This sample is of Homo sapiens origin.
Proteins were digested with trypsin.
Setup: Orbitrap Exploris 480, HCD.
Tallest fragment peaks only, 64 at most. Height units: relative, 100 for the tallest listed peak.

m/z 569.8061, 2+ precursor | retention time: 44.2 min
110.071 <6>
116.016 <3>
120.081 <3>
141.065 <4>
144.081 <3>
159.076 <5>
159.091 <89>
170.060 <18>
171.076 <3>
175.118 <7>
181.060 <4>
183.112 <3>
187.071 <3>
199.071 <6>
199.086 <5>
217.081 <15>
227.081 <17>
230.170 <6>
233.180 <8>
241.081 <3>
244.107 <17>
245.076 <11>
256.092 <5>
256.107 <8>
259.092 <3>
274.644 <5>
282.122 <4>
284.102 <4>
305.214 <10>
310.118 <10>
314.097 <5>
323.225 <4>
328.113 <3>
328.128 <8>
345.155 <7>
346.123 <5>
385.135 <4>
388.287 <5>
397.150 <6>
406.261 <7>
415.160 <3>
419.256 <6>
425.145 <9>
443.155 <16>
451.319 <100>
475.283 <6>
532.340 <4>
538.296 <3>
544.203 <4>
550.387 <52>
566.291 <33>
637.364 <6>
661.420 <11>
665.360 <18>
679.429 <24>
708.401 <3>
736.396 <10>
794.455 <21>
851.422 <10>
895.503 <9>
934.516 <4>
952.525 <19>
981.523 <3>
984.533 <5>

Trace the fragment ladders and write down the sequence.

Precursor: m/z 569.8061; charge: 2+; neutral mass: 1137.598 Da.

With water plus a proton (19.018) as the starting point, the y ladder from the C-terminus reads:
y1 451.319: +432.301 = K(+304.21)
y2 550.387: +99.068 = V
y3 679.429: +129.042 = E
y4 794.455: +115.026 = D
y5 895.503: +101.048 = T
y6 952.525: +57.022 = G
Remainder from the last y ion to MH+: 186.08 = W

b-ion series, N-terminus onward, starting at 1.007 (a proton):
b2 244.107: +243.100 = possibly D + Q, or E + N, or G + W
b3 345.155: +101.048 = T

The sequence assigned to this spectrum is WGTDEVK[TMTpro], and its computed mass is 1137.599 Da.

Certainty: secure, 99%
Ions assigned:
451.319 → y1
550.387 → y2
679.429 → y3
794.455 → y4
895.503 → y5
952.525 → y6
244.107 → b2
345.155 → b3
661.420 → y3-H2O
934.516 → y6-H2O
141.065 → internal-GT-H2O
159.076 → internal-GT
199.071 → internal-TD-H2O
217.081 → internal-TD
245.076 → internal-DE
328.113 → internal-TDE-H2O
346.123 → internal-TDE
159.091 → imm W
305.214 → intact tag